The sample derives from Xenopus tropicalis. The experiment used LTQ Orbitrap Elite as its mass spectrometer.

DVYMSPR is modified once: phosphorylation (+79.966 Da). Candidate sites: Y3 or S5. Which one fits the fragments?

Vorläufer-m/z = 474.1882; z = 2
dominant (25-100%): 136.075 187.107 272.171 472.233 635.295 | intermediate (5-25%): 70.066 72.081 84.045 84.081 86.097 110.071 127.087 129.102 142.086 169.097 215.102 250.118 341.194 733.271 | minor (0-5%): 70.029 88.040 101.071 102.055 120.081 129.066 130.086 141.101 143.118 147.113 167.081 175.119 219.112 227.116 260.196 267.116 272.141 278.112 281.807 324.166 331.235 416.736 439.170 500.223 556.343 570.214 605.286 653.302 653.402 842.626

With the modification on S5 there is a fit to y3 at 439.170 and y4 at 570.214; with it on Y3 there is not. The modification lies on S5, hence DVYMS[+79.9663]PR.

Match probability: 99%
Fragment annotation:
- 187.107: a2
- 635.295: y5-H3PO4
- 136.075: immonium Y
- 272.171: y2
- 472.233: y4-H3PO4
- 72.081: immonium V
- 215.102: b2
- 70.066: immonium P
- 341.194: y3-H3PO4
- 733.271: y5
- 175.119: y1
- 439.170: y3
- 88.040: a1
- 570.214: y4